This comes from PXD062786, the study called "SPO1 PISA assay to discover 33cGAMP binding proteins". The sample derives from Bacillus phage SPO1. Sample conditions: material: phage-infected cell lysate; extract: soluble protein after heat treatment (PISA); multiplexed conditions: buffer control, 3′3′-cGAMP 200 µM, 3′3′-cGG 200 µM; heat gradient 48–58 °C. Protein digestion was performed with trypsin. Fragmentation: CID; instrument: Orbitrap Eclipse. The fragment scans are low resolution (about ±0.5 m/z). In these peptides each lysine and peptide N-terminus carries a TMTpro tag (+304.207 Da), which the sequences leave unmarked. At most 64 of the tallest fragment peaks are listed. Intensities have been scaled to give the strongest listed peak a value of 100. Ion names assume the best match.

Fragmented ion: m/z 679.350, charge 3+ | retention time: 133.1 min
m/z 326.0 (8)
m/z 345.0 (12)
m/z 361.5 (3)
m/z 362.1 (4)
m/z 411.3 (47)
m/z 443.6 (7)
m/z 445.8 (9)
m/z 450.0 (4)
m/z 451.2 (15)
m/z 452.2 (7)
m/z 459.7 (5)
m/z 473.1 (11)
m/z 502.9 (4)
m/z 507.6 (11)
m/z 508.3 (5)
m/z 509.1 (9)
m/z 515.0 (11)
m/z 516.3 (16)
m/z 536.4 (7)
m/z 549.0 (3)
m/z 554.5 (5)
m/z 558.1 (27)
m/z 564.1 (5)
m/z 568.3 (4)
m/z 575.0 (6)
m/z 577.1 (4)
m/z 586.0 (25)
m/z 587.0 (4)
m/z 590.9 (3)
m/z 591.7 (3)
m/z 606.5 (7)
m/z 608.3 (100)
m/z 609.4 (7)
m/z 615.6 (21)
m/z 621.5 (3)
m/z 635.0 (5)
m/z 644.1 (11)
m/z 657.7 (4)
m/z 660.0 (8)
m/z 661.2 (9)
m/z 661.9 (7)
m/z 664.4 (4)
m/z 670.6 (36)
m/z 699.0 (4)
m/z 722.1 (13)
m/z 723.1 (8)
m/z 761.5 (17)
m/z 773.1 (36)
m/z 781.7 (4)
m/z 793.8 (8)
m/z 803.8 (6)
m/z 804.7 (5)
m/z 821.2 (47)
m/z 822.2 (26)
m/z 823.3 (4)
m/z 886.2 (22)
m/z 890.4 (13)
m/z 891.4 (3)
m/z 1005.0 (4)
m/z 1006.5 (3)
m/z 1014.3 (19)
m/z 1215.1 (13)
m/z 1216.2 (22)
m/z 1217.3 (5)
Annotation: y10^2 at 608.3, b6^2 at 411.3, b6 at 821.2, b11-H2O^2 at 670.6, b6 M+1 at 822.2, b12^2 at 761.5, b8^2 at 516.3, b5 or y12-H2O^2 at 722.1, y7 or a7 at 890.4, y10 at 1215.1, y4 at 515.0, y7^2 at 445.8, y5-NH3 at 661.2, y5-H2O at 660.0, b4 at 575.0, y8^2 at 502.9, y8 at 1005.0, y11^2 at 657.7
ID: AGAAFVPIDPDYPDQR
Match probability: 0.90
Next best: nothing close
Modifications: only the fixed ones
Molecular formula: C86[13C]7H139N21[15N]2O28
Calculated monoisotopic mass: 2035.0335 Da
Explained intensity: 49%
Cleavages seen: 6 of 15
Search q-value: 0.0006
Observed mass: 2035.028 Da
Residues the ladder does not order: A1-A4, P7-I8, P10-Y12, P13-R16